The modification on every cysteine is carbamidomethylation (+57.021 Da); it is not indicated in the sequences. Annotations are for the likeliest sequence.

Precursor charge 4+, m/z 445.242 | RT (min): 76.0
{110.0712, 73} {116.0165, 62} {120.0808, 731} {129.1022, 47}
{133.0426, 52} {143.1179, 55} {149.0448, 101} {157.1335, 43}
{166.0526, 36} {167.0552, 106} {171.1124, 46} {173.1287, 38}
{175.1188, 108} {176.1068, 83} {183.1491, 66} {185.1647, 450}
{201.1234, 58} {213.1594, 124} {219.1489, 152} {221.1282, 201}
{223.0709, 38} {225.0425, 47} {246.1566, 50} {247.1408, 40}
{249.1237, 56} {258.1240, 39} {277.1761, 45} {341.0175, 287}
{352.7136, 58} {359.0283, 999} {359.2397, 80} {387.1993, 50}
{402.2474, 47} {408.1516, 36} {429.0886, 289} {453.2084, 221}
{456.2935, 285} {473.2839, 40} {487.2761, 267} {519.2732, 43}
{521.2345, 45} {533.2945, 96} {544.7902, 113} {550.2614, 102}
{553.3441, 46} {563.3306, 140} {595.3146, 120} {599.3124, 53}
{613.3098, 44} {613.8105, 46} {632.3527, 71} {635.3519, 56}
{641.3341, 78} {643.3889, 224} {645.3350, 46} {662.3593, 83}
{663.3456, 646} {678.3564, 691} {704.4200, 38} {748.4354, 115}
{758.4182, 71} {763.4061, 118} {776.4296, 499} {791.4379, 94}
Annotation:
175.1188: y(1)
246.1566: y(2)
359.2397: y(3)
456.2935: y(4)
553.3441: y(5)
277.1761: y(5)^2+
704.4200: b(6)
352.7136: b(6)^2+
402.2474: b(7)^2+
533.2945: b(9)^2+
613.3098: b(10)^2+
110.0712: imm H
120.0808: imm F
133.0426: imm C(cam)
613.8105: b(10)^2+ M+1
Proposed peptide: LRPISHVFDCPPLAR, 0.99
Mods: only the fixed ones
Formula: C80H128N24O20S
Calculated mass: 1776.9457 Da
Explained intensity: 19%
Bond coverage: 8 of 14
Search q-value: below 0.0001
Order taken from the database: L1-H6, F8-D9

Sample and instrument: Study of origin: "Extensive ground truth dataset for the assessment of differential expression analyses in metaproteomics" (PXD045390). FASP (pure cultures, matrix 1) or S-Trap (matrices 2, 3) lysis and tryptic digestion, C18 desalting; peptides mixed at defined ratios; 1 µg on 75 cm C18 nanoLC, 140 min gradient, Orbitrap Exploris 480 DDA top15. Protein digestion was performed with trypsin. Instrument and fragmentation method: Orbitrap Exploris 480, HCD.